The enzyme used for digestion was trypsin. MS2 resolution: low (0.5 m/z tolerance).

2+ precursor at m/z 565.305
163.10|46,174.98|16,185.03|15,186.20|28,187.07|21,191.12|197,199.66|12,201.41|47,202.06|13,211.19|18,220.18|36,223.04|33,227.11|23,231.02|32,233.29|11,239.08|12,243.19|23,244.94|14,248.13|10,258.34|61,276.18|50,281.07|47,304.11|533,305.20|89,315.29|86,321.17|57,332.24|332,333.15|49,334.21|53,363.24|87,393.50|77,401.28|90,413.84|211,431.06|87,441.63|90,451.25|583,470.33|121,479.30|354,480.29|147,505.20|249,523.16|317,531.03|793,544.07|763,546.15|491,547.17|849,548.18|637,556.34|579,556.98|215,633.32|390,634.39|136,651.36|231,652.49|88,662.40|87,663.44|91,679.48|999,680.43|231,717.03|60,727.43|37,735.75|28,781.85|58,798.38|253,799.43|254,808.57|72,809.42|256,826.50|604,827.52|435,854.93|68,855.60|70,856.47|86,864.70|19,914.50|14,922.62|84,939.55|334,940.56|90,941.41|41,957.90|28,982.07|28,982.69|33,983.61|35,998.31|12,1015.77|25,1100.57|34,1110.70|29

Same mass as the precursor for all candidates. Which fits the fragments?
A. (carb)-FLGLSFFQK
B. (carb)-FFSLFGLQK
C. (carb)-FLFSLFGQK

(carb)-FLFSLFGQK, candidate C. Match counts for b and y ions: 8 for A, 6 for B and 14 for C.

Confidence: 0.90
Peak annotations: a1 = 163.10; b1 = 191.12; a2 = 276.18; b2 = 304.11; y3-NH3 = 315.29; y3 = 332.24; y7(2+) = 413.84; b3 = 451.25; y8(2+) = 470.33; y4 = 479.30; y4 iso1 = 480.29; p-H2O(2+) = 556.34; b5-H2O = 633.32; b5-H2O iso1 = 634.39; b5 = 651.36; b5 iso1 = 652.49; y6-NH3 = 662.40; y6 = 679.48; y6 iso1 = 680.43; b6 = 798.38; y7-H2O = 808.57; y7-NH3 = 809.42; y7 = 826.50; b7 = 855.60; y8-NH3 = 922.62; y8 = 939.55; y8 iso1 = 940.56; b8 = 983.61